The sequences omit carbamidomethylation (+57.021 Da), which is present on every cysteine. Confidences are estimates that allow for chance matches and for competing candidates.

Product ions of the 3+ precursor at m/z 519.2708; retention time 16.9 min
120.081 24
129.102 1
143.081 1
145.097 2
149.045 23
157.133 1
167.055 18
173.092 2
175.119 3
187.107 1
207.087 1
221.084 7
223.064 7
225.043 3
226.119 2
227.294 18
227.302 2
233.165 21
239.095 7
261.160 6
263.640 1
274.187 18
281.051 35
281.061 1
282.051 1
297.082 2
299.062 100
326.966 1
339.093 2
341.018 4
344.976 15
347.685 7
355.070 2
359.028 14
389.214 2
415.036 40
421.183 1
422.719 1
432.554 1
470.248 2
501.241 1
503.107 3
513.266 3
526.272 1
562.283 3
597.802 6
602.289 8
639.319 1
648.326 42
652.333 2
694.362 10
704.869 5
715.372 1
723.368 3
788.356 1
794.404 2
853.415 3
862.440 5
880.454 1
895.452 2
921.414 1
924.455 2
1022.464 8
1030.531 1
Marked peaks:
y1 +R	175.119
y2 +V	274.187
y3 +D	389.214
y4 +H	526.272
y4^2	263.640
y6 +PA	694.362
y6^2	347.685
y10^2	562.283
y11^2 +A	597.802
y12^2 +T	648.326
y12^3	432.554
y13^2 +L	704.869
y13^3	470.248
b2 +FL	261.160
b8	862.440
b10 +PA	1030.531
y12-H2O^2	639.319
b8-H2O^2	422.719
a2	233.165
prec-H2O^3	513.266
internal-DPAH	421.183
immonium F	120.081
Possible identities:
- FLTAGRTDPAHDVR: secure
Formula: C67H106N22O21; Calculated monoisotopic mass: 1554.7903 Da; Mass error: +0.2 ppm; Explained intensity: 32%; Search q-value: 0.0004; Source protein: Collagen alpha-1(VI) chain (COL6A1, P12109); Position in protein: 859-872; Neutral mass: 1554.791 Da

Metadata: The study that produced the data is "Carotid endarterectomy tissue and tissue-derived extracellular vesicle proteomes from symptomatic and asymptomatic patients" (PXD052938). Biological source: Homo sapiens. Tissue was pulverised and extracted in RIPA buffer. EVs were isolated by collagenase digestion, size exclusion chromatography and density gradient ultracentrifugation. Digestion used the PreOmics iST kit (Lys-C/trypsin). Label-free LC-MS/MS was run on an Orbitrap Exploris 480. Digestion: trypsin. Fragmentation by HCD; spectra measured on Orbitrap Exploris 480.